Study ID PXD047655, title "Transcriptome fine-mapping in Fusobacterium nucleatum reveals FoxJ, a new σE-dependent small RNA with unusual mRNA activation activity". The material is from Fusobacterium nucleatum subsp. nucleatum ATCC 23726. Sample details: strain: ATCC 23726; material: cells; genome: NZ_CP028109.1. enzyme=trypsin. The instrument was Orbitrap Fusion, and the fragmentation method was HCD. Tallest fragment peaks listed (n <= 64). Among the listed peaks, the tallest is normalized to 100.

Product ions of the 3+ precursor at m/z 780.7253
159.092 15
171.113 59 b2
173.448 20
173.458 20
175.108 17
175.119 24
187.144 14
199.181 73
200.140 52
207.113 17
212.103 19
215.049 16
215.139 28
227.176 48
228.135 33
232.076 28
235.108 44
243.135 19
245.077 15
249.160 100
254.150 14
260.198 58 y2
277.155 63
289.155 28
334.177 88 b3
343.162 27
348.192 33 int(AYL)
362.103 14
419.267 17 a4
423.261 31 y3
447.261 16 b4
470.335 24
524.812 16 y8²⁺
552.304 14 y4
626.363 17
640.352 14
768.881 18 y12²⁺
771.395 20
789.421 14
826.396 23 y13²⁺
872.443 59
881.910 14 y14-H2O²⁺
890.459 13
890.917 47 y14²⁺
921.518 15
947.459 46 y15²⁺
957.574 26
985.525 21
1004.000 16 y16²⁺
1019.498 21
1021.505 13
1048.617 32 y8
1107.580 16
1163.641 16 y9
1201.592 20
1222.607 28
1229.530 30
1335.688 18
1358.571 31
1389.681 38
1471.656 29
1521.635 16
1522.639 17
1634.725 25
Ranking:
#1 VAYLIEDEEDDIRNIEYIK: 99%
Chemical formula: C104H162N24O37
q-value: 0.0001
Source protein: Cupin domain protein (HMPREF0397_1785, D5RF00)
Location: 58-76
Measured neutral mass: 2339.154 Da
Order not fixed by the main ion series: V1-A2, E8-D10, I12-I15, I18-K19